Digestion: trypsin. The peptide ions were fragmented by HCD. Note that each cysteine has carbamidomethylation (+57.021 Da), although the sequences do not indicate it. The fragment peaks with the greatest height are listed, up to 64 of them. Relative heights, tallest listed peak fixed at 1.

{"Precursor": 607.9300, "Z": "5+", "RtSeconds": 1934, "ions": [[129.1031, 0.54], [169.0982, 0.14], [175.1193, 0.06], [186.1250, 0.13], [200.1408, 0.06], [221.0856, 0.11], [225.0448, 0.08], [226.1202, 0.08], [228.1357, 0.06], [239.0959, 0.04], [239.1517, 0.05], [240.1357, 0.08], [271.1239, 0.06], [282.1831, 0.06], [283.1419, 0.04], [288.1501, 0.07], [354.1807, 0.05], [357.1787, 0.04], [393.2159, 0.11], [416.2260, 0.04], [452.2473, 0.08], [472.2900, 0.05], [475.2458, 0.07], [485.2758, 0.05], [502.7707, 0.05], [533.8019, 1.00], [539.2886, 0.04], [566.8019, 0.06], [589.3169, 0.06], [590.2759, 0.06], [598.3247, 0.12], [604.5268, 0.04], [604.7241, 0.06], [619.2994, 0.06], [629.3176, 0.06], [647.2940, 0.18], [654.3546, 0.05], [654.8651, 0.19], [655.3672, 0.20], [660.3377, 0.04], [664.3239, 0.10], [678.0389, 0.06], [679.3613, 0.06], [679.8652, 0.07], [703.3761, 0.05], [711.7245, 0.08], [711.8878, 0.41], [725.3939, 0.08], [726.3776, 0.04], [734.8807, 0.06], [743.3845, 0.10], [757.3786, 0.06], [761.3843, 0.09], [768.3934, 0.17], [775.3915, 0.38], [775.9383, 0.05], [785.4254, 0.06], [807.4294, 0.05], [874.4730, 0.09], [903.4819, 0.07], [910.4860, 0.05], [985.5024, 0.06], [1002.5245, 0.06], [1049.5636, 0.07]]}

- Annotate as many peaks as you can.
  PA internal = 169.10, y1 = 175.12, GK internal = 186.13, NL-CO internal = 200.14, PQ internal = 226.12, NL internal = 228.14, b2-NH3 = 271.12, PAL internal = 282.18, GPQ internal = 283.14, b2 = 288.15, PQQ internal = 354.18, NLE internal = 357.18, y7^2 = 393.22, b9^2 = 452.25, y4 = 475.25, y9^2 = 485.28, b10^2 = 502.77, y10^2 = 533.80, b12^2 = 566.80, y11-H2O^2 = 589.32, b6 = 590.28, y11^2 = 598.32, parent-NH3^5 = 604.53, parent-NH3^5 iso1 = 604.72, a7 = 619.30, b7 = 647.29, y18^3 = 654.35, y12^2 = 654.87, y12^2 iso1 = 655.37, y19^3 = 678.04, b14^2 = 679.36, b14^2 iso1 = 679.87, y13-NH3^2 = 703.38, y20^3 = 711.72, y13^2 = 711.89, b15-NH3^2 = 734.88, b15^2 = 743.38, b8-H2O = 757.38, y7-NH3 = 768.39, b8 = 775.39, y14^2 = 775.94, y7 = 785.43, b16^2 = 807.43, b9 = 903.48, b19^2 = 985.50, y10-NH3 = 1049.56

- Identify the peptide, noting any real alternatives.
  MRGASSGKKTAGPQQKNLEPALPGRWGGR [0.99]